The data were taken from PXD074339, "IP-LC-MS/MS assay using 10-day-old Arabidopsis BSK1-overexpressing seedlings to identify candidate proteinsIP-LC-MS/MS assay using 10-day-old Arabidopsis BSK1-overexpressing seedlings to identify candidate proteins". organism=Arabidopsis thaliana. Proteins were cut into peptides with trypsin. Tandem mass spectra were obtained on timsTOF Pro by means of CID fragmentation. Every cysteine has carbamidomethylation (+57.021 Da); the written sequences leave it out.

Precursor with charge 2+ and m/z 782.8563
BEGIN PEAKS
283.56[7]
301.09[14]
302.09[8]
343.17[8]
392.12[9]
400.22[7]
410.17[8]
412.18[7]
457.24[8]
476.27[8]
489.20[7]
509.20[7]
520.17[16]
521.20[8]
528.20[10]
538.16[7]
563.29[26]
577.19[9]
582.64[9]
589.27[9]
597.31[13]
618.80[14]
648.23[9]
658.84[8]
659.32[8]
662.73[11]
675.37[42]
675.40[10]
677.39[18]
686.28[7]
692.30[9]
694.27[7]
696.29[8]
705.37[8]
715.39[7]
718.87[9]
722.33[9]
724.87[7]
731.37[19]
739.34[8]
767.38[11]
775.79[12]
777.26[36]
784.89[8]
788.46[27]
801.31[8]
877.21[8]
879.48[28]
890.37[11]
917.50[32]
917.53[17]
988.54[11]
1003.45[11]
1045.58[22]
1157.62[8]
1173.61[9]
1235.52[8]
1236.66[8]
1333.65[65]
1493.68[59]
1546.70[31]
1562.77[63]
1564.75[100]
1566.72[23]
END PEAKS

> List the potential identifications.
#1 ACCQGAEILSGSPSK | 0.99

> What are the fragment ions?
675.37	y7
788.46	y8 +I
917.50	y9 +E
988.54	y10 +A
1045.58	y11 +G
1173.61	y12 +Q
1333.65	y13 +C
1493.68	y14 +C
520.17	b4
577.19	b5 +G
648.23	b6 +A
777.26	b7 +E
890.37	b8 +I
1003.45	b9 +L
400.22	y4-H2O
457.24	y5-H2O